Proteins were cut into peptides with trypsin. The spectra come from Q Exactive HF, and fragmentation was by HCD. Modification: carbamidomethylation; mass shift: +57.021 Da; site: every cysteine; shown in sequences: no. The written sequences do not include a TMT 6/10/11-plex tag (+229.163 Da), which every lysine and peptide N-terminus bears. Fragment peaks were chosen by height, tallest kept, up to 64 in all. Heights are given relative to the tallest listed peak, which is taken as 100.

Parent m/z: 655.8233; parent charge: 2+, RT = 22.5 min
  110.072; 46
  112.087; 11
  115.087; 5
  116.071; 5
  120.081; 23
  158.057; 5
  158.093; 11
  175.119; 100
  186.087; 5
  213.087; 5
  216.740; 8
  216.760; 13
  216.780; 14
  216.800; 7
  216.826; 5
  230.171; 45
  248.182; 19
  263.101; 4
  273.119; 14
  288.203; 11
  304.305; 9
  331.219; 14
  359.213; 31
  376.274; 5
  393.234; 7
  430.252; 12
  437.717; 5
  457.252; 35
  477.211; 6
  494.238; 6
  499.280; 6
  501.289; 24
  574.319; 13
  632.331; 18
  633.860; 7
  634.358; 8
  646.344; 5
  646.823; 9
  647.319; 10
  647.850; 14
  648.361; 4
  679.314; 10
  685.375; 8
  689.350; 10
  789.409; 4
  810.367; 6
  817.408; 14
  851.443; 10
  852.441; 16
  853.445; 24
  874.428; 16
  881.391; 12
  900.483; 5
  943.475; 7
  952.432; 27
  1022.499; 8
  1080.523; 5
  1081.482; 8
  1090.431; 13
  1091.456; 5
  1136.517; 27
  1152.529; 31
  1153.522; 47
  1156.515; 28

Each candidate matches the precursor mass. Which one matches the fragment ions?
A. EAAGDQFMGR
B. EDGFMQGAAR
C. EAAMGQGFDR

Pick C, EAAMGQGFDR. The b and y ion matches total 8 for A, 4 for B and 14 for C.

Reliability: very high, 99%
Interpreted peaks:
  175.119 y1+
  230.171 tag ion
  359.213 b1+
  952.432 y9+
  1136.517 b9+
  501.289 b3+
  120.081 imm F
  632.331 b4+
  874.428 b7+
  817.408 b6+
  331.219 a1+
  273.119 y2-NH3+
  430.252 b2+
  881.391 y8+
  112.087 imm R-NH3
  158.093 y1-NH3+
  647.319 precursor-NH3++
  679.314 y6+
  689.350 b5+
  646.823 precursor-H2O++
  477.211 y4-NH3+
  494.238 y4+
  810.367 y7+
  186.087 int. GQ
  789.409 a6+
  263.101 int. FD